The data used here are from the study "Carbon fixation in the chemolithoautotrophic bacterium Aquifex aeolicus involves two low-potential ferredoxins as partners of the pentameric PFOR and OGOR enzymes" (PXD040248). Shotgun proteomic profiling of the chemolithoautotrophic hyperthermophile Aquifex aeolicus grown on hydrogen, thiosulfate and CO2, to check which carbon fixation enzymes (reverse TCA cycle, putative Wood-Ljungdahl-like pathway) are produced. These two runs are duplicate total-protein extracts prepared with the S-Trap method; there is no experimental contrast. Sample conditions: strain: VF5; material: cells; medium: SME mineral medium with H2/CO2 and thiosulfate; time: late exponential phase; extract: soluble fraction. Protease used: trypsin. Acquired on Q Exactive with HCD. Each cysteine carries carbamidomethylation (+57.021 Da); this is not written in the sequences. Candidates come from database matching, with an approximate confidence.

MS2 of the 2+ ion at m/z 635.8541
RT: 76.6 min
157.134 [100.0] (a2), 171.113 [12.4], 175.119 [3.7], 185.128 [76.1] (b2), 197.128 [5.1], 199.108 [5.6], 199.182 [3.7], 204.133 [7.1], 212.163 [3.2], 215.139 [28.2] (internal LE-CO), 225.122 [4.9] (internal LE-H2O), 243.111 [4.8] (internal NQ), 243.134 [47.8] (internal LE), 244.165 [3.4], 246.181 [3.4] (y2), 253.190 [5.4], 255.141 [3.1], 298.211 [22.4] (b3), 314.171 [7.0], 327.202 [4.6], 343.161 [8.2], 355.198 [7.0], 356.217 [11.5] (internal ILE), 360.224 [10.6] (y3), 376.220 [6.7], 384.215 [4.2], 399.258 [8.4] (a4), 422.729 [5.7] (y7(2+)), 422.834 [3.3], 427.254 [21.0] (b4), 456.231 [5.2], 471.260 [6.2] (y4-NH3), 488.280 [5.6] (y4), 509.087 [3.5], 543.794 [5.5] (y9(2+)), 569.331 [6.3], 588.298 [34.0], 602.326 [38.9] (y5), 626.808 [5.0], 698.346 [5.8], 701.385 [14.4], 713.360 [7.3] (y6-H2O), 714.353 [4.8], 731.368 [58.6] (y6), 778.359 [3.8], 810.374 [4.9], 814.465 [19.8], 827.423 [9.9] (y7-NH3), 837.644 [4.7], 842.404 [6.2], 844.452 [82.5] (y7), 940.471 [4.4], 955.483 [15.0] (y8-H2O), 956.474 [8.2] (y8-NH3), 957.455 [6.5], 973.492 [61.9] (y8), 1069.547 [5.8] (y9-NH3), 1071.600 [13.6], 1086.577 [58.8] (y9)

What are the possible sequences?
1. AILELENQNVK, 99%

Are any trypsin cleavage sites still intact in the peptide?
Missed sites: 0.